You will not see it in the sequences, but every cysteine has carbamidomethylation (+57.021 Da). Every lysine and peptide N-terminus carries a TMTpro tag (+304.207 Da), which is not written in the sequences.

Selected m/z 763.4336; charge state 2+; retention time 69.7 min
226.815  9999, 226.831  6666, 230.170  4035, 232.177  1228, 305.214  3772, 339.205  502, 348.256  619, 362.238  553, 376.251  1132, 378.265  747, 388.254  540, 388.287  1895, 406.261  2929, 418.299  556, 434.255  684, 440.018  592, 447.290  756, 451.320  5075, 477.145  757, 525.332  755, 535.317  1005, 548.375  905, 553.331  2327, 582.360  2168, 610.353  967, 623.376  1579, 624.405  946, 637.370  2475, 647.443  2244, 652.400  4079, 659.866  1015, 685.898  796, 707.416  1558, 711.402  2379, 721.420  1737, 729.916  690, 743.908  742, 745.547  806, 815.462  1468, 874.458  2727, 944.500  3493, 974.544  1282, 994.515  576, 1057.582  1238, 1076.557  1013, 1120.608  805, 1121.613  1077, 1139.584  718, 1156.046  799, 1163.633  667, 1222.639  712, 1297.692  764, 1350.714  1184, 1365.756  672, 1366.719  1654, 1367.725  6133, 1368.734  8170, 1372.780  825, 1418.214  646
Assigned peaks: 451.320 -> y1+ +K | 582.360 -> y2+ +M | 711.402 -> y3+ +E | 874.458 -> y4+ +Y | 1120.608 -> y6+ +FV | 406.261 -> b1+ +T | 553.331 -> b2+ +F | 652.400 -> b3+ +V | 815.462 -> b4+ +Y | 944.500 -> b5+ +E | 535.317 -> b2-H2O+ | 378.265 -> a1+ | 525.332 -> a2+ | 624.405 -> a3+ | 305.214 -> tag ion | 1121.613 -> y6+ M+1
First choice: TFVYEMK
Estimated probability: 99%
Mods: only the fixed ones; Chemical formula: C59[13C]14H114N10[15N]4O18S; Calculated monoisotopic mass: 1524.8507 Da; Intensity explained: 33%; From protein: Regulatory protein (phcB, Q6MIS7); Measured neutral mass: 1524.853 Da; Order not shown by the fragments: none

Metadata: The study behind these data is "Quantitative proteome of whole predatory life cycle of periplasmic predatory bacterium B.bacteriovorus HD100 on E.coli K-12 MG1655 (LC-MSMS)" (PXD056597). Sample: Bdellovibrio bacteriovorus HD100. Sample conditions: strain: HD100 and K-12 MG1655; material: cell pellet; genotype: wild type; medium: Ca/HEPES buffer. Protease for the digest: trypsin. Instrument = Orbitrap Fusion Lumos.